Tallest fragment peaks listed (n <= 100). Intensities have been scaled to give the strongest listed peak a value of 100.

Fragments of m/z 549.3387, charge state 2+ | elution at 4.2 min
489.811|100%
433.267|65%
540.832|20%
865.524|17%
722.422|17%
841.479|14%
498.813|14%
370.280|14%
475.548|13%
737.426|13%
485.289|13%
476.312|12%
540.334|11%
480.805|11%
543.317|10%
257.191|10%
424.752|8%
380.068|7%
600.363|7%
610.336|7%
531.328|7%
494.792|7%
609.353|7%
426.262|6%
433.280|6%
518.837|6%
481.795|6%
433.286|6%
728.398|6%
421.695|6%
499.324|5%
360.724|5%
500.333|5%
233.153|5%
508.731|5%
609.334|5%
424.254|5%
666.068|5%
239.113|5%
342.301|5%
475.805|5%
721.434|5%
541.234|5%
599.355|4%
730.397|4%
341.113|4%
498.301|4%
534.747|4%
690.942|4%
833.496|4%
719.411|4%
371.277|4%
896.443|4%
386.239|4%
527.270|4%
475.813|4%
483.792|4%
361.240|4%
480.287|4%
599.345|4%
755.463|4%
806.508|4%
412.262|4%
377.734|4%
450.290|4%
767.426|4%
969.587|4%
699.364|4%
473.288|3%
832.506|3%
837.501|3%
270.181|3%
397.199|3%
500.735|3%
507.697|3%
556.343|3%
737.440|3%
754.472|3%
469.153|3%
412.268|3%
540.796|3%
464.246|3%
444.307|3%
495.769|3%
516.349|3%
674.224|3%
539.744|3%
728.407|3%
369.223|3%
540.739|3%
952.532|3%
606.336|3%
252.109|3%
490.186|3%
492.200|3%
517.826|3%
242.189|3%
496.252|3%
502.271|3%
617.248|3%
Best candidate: KKIETHKLT
ID confidence: 99%
Chemical formula: C49H88N14O14
Error: +2.2 ppm
Intensity explained: 50%
Source protein: Microtubule-associated protein tau (Mapt, P10637)
Position in protein: 661-669
Organism: Mus musculus
Neutral mass: 1096.663 Da
Order not fixed by the main ion series: none
Ion assignments: 489.811 b8++, 433.267 b7++, 540.832 precursor-NH3++, 865.524 b7, 841.479 y7, 370.280 b3, 737.426 b6, 485.289 y8++, 540.334 precursor-H2O++, 480.805 b8-H2O++, 424.752 b7-NH3++, 600.363 b5, 728.398 y6, 499.324 b4, 233.153 y2, 424.254 b7-H2O++, 239.113 int. TH, 599.355 y5, 498.301 y4, 719.411 b6-H2O, 361.240 y3, 480.287 y4-H2O, 969.587 y8, 369.223 b6++, 952.532 y8-NH3, 496.252 int. ETHK

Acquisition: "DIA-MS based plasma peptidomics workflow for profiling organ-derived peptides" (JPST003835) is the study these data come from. The biological material was derived from Mus musculus. Recorded for this sample: material: kidney; extract: endogenous peptide extract. There was no protease digestion in this experiment. Instrument: timsTOF HT.